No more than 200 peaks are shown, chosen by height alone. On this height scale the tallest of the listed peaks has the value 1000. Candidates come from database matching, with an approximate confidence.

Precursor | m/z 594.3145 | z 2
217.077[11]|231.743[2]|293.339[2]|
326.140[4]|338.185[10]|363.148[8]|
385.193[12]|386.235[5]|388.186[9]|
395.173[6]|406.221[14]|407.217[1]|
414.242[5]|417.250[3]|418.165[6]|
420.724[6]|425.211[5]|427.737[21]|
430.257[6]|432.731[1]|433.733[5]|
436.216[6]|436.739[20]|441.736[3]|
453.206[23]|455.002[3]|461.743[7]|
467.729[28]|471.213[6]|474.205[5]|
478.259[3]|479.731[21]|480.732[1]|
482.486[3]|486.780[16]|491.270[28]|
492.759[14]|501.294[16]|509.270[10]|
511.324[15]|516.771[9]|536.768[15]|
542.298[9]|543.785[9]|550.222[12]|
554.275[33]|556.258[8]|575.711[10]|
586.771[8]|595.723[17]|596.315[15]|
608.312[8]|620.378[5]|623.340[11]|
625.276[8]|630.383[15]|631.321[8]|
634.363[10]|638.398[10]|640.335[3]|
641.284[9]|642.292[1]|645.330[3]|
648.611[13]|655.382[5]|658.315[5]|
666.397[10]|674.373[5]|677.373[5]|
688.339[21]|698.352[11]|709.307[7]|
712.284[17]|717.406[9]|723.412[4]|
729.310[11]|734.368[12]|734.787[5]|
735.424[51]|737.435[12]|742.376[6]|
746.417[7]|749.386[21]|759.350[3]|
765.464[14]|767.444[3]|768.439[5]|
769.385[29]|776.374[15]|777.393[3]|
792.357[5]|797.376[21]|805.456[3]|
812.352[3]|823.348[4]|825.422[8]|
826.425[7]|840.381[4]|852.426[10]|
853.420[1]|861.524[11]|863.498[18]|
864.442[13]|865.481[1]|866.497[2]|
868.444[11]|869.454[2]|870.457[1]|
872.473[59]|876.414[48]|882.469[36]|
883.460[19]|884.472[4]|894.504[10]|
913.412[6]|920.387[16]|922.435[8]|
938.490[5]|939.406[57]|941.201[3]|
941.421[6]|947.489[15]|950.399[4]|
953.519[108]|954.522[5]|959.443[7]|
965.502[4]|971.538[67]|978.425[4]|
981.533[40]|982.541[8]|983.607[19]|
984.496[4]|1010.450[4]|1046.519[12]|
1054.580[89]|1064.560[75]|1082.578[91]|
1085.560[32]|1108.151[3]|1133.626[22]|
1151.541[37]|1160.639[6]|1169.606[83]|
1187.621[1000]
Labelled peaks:
217.077 b2
385.193 b7++
425.211 a4
427.737 y8-H2O++
432.731 b8-H2O++
436.739 y8++
441.736 b8++
453.206 b4
491.270 b9++
634.363 y6
641.284 b6
642.292 b6 isotope
717.406 y7-H2O
735.424 y7
769.385 b7
864.442 b8-H2O
872.473 y8
882.469 b8
953.519 y9-H2O
954.522 y9-H2O isotope
971.538 y9
981.533 b9
982.541 b9 isotope
1054.580 a10
1064.560 b10-H2O
1082.578 b10
1187.621 precursor
Suggested sequence: SEVHTSKLVTS
Assignment confidence: 99%
Runners-up: none close
Mods: none
Elemental formula: C50H86N14O19
Calculated monoisotopic mass: 1186.6194 Da
Share of listed intensity explained: 60%
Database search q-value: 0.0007
Specificity: one end was not made by the enzyme

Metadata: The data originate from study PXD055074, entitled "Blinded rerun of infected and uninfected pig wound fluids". The sample originates from Sus scrofa domesticus. Recorded for this sample: material: wound fluid from dressing; time: 24 hours post infection (day 1); extract: endogenous peptides (30 kDa filtrate). Protease used: trypsin. Spectra from timsTOF HT.